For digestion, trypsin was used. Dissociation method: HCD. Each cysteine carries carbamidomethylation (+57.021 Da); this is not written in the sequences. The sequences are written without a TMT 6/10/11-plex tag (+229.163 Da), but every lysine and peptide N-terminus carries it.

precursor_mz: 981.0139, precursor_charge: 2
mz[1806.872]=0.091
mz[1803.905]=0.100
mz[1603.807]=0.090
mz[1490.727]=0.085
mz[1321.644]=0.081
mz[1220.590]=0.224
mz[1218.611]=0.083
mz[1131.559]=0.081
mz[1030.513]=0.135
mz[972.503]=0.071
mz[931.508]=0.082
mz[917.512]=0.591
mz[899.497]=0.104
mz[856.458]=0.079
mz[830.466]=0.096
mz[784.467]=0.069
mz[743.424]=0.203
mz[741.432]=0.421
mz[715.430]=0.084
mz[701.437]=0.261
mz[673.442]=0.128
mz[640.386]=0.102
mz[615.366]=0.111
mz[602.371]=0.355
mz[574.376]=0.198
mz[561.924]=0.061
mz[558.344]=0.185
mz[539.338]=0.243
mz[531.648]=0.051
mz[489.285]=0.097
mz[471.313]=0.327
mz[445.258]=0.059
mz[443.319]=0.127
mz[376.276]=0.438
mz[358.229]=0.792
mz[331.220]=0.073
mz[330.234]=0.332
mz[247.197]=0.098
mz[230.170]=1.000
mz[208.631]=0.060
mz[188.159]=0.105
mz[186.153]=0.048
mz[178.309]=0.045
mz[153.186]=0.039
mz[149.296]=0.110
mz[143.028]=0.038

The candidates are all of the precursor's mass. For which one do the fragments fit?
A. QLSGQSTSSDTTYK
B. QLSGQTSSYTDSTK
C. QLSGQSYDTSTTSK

Option A, QLSGQSTSSDTTYK. b and y ions that find a matching peak: 19 for A, 11 for B and 11 for C.

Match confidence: 0.99
Marked peaks:
376.276  y1
539.338  y2
640.386  y3
741.432  y4
856.458  y5
1030.513  y7
1131.559  y8
1218.611  y9
1490.727  y12
1603.807  y13
358.229  b1
471.313  b2
558.344  b3
615.366  b4
743.424  b5
830.466  b6
931.508  b7
1220.590  b10
1321.644  b11
330.234  a1
443.319  a2
715.430  a5
972.503  precursor-NH3^2
230.170  intact tag